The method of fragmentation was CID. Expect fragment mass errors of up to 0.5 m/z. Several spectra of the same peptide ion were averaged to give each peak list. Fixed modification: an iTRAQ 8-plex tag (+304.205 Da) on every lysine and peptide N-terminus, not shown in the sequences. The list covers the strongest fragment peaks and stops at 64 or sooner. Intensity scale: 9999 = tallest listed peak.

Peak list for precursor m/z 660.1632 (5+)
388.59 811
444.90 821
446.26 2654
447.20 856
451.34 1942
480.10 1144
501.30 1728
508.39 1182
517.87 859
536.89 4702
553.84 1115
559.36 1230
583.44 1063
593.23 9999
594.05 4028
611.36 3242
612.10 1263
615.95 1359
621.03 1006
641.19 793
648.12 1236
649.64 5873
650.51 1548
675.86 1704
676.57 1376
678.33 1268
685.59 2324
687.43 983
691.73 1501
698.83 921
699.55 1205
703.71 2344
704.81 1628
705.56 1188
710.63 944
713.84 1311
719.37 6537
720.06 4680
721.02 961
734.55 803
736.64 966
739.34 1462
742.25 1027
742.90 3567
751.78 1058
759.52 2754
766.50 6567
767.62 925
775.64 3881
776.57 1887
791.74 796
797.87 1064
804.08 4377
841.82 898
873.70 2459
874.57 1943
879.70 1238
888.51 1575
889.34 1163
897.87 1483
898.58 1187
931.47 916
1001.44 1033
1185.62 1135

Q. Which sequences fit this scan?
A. {"NLQDIIAILGM(ox)DELSEDDKLTVAR": "secure"}

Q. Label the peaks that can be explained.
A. 446.26 -> y4 | 447.20 -> y4 iso1 | 536.89 -> b7^2 | 559.36 -> y5 | 611.36 -> y8^2 | 719.37 -> y10^2 | 766.50 -> y18^3 | 804.08 -> y19^3 | 888.51 -> b5 | 897.87 -> y13^2 | 1001.44 -> b6 | 1185.62 -> b8

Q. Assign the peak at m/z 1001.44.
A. Ion: b6. m/z: 1001.44. Corresponds to the first 6 residues (NLQDII), charge 1+.